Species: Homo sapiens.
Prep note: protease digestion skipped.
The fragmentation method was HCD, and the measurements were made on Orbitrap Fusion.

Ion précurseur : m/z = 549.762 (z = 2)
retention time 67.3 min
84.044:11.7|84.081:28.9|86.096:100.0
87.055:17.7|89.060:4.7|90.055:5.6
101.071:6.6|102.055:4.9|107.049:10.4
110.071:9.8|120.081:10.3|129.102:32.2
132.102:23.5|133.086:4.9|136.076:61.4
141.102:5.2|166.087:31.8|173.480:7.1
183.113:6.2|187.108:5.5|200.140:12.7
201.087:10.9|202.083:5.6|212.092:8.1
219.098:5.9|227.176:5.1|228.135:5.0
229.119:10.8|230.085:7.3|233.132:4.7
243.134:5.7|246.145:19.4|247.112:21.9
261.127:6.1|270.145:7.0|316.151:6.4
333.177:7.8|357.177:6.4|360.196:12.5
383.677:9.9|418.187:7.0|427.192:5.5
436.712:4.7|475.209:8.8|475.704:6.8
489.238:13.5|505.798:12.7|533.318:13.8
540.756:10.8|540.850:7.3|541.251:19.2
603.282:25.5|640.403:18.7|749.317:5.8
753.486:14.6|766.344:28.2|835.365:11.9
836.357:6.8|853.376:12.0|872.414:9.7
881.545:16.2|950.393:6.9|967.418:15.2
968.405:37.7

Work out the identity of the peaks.
y1 = 132.102, y2 = 246.145, y3 = 333.177, b2 = 247.112, b3 = 360.196, b4 = 489.238, b5 = 603.282, b6 = 766.344, b7 = 853.376, b8 = 967.418, y2-H2O = 228.135, y2-NH3 = 229.119, y3-NH3 = 316.151, b2-CH4SO = 183.113, b6-NH3 = 749.317, b7-H2O = 835.365, b7-NH3 = 836.357, b8-NH3 = 950.393, precursor-H2O²⁺ = 540.756, precursor-NH3²⁺ = 541.251, int(SN) = 202.083, int(M[Oxidation]L-CO) = 233.132, int(LE) = 243.134, int(M[Oxidation]L) = 261.127, int(LEN) = 357.177, immonium E-H2O = 84.044, immonium L/I = 86.096, immonium N = 87.055, immonium E = 102.055, immonium Y = 136.076

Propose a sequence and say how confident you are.
- VM[Oxidation]LENYSNL (prob. 0.99)

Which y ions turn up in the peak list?
y1, y2 and y3.

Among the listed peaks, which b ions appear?
b2, b3, b4, b5, b6, b7 and b8.

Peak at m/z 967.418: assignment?
m/z 967.418: b8, the first 8 residues (VMLENYSN), charge 1+.